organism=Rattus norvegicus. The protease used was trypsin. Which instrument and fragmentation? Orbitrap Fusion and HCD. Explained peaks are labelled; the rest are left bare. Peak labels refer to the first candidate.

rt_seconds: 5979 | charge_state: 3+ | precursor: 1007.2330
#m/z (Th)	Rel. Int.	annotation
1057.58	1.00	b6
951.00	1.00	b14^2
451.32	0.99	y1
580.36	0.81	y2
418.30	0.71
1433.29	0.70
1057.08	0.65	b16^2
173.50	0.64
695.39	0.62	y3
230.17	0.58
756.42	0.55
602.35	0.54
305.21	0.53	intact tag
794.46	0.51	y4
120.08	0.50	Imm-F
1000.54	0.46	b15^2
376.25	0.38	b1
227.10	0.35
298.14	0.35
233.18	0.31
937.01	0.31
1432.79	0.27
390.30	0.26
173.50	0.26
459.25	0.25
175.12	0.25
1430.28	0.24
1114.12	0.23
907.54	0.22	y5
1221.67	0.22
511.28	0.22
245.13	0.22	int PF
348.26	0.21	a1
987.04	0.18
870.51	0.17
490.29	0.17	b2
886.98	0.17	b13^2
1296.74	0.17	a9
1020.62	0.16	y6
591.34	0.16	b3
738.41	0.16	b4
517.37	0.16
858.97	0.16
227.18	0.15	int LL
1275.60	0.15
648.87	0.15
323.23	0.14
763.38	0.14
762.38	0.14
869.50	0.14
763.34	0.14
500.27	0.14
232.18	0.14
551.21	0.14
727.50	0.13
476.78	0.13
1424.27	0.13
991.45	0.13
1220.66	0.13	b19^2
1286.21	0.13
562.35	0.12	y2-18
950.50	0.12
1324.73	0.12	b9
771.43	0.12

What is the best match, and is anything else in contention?
[TMTpro]-ANTFYRPGLPFFGQVLLVDEK[TMTpro] (very strong, 99%)

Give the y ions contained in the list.
y1, y2, y3, y4, y5 and y6.

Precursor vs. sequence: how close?
Computed m/z 1007.2349, giving -1.9 ppm error.